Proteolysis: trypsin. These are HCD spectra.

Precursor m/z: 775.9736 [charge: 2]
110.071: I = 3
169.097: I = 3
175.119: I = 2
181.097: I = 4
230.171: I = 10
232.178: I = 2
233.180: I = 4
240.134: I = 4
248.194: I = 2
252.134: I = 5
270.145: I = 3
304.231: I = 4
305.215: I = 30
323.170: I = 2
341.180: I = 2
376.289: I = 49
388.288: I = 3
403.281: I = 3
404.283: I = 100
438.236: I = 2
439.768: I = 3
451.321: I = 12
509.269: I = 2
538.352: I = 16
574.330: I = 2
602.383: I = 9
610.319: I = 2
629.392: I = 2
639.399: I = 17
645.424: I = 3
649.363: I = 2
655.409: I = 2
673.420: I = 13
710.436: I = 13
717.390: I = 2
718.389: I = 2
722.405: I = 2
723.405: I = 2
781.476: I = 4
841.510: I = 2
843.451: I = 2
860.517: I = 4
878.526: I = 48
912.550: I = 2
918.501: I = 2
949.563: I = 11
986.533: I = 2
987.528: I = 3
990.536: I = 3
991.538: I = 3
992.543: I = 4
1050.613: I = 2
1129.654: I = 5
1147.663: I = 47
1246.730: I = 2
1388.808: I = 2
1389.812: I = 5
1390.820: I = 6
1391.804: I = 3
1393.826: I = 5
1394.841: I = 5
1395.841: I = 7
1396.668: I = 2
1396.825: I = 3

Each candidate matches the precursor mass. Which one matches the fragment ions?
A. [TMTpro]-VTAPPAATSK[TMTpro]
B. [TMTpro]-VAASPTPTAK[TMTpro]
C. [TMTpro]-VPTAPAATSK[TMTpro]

Option C, [TMTpro]-VPTAPAATSK[TMTpro]. Count the b and y ions that match: 13 for A, 4 for B and 16 for C.

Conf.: 99%
Marked peaks: {"internal-AP": 169.097, "internal-APA": 240.134, "internal-PTA-H2O": 252.134, "internal-PTA": 270.145, "whole tag": 305.215, "internal-TAPA": 341.180, "a1": 376.289, "b1": 404.283, "internal-PTAPA": 438.236, "y6²⁺": 439.768, "y1": 451.321, "internal-PTAPAA": 509.269, "y2": 538.352, "y9²⁺": 574.330, "b3": 602.383, "y3": 639.399, "a4": 645.424, "b4-H2O": 655.409, "b4": 673.420, "y4": 710.436, "y5": 781.476, "b6": 841.510, "y6-H2O": 860.517, "y6": 878.526, "b7": 912.550, "y7": 949.563, "y8": 1050.613, "y9-H2O": 1129.654, "y9": 1147.663}